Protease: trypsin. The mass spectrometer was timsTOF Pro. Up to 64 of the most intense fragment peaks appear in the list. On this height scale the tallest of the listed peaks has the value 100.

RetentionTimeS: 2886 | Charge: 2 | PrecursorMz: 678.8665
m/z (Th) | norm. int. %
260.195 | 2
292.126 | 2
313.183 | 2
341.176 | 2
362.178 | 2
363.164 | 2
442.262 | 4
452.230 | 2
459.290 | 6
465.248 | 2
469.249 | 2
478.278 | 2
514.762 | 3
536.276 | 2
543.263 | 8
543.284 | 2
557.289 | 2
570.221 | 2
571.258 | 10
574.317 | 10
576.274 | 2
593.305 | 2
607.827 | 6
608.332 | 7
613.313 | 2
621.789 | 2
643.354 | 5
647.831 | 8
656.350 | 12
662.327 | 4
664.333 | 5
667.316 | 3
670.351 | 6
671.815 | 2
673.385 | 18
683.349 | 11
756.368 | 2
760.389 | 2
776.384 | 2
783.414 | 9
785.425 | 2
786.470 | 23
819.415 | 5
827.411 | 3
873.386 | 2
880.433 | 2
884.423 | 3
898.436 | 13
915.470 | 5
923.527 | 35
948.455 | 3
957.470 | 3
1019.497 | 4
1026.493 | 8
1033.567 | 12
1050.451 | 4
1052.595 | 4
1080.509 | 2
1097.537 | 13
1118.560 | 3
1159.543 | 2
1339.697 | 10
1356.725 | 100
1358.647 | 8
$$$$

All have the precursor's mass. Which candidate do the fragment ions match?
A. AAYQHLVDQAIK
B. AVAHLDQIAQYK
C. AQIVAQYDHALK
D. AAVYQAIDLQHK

(A)
How many b and y ions match? 13 for A, 1 for B, 5 for C and 2 for D.

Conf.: confident, 99%
Fragment ions:
mz,ion
260.20,y2
292.13,internal-YQ
313.18,internal-QAI
363.16,internal-AYQ
442.26,y4-NH3
459.29,y4
478.28,internal-QHLV
543.26,a5
557.29,y5-NH3
571.26,b5
574.32,y5
607.83,y10 2+
608.33,y10 2+ iso1
643.35,y11 2+
656.35,y6-NH3
667.32,b6-NH3
670.35,precursor-NH3 2+
673.39,y6
783.41,b7
786.47,y7
880.43,b8-H2O
898.44,b8
923.53,y8
1026.49,b9
1033.57,y9-H2O
1080.51,b10-NH3
1097.54,b10
1356.73,precursor